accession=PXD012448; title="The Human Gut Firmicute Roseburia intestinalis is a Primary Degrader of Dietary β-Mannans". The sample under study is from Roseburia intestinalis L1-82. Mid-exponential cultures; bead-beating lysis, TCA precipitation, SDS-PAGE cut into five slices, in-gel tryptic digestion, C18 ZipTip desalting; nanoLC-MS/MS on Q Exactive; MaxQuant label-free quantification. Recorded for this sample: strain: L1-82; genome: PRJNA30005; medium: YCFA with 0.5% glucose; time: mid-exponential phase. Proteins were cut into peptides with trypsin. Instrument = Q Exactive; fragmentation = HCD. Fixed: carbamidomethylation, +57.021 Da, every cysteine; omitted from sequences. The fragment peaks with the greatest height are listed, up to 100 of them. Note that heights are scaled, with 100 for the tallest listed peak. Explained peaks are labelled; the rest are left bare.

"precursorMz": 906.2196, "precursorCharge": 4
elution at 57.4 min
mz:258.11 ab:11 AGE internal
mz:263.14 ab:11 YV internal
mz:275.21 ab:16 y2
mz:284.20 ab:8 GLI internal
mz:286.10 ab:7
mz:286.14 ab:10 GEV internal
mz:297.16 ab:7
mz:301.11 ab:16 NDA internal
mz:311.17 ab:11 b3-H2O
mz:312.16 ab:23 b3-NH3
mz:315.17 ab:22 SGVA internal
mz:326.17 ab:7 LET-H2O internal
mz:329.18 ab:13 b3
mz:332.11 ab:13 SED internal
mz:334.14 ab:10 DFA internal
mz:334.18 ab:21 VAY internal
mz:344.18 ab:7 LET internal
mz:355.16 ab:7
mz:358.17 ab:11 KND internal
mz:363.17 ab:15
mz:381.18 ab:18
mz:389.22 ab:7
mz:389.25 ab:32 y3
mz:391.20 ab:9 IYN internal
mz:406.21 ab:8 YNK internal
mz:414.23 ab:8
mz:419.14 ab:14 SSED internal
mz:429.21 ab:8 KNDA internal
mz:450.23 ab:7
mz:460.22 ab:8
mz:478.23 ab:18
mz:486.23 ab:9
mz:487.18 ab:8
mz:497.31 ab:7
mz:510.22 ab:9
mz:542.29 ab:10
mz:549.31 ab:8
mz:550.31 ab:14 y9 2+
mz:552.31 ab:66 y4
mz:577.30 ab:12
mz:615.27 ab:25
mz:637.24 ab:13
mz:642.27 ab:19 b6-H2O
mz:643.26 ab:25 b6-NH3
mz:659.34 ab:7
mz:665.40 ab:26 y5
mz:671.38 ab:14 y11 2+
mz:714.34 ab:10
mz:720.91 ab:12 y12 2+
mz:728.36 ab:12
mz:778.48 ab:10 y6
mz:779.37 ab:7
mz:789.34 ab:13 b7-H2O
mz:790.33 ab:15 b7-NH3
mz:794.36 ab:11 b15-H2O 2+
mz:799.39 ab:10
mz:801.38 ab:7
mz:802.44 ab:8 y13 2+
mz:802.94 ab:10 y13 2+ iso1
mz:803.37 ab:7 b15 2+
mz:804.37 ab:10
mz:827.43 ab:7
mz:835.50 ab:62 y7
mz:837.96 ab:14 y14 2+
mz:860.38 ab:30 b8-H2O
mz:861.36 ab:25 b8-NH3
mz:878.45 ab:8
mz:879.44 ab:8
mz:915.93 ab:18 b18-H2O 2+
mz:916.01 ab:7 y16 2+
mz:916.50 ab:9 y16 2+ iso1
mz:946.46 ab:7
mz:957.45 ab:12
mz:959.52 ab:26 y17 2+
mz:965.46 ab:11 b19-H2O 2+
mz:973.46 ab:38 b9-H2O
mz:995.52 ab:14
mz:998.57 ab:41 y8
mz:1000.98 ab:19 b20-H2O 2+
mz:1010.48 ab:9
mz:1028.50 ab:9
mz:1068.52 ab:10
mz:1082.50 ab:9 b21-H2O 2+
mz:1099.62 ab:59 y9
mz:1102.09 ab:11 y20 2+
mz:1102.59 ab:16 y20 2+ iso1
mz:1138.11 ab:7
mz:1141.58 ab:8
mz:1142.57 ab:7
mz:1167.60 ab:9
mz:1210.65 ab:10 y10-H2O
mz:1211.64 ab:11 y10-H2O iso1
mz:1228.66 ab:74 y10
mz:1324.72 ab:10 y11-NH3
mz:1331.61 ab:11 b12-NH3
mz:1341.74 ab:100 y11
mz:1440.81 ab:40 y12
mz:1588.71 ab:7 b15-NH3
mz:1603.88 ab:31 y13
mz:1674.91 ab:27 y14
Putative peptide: QLSSEDFALKNDAGEVSGVAYVLETYGLIYNKK, 50% or QLSSEDFALKNDAGEVSGVAYVLETYGIIYNKK, 50%
The I/L forms fit the peaks equally well.
Neutral mass: 3620.849 Da